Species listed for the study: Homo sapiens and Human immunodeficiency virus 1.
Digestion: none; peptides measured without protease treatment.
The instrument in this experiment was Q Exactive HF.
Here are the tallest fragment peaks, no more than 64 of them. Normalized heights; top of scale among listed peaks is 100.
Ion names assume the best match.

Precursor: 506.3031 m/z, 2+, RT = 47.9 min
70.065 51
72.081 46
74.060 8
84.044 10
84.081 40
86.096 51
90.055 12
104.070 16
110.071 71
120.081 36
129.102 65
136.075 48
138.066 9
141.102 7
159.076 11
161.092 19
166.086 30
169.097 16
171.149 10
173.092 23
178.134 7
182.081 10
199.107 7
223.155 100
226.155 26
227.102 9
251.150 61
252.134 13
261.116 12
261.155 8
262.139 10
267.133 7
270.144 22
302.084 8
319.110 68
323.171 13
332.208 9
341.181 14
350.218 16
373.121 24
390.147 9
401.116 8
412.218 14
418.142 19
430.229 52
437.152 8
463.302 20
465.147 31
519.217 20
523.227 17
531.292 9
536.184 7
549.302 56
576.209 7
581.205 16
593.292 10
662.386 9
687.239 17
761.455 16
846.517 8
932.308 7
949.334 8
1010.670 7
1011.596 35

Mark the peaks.
70.065 -> imm P, 72.081 -> imm V, 74.060 -> imm T, 84.081 -> imm K-17, 86.096 -> imm L/I, 110.071 -> imm H, 120.081 -> imm F, 159.076 -> int GT, 166.086 -> y1, 223.155 -> a2, 226.155 -> int PK, 251.150 -> b2, 267.133 -> y2, 332.208 -> b3-18, 350.218 -> b3, 463.302 -> b4, 531.292 -> y5-18, 549.302 -> y5, 662.386 -> y6, 761.455 -> y7, 846.517 -> b8, 1011.596 -> parent

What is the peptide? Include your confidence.
1) HIVIPKGTF [0.99]

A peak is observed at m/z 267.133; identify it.
The ion at m/z 267.133 is y2, corresponding to the last 2 residues (TF), charge 1+.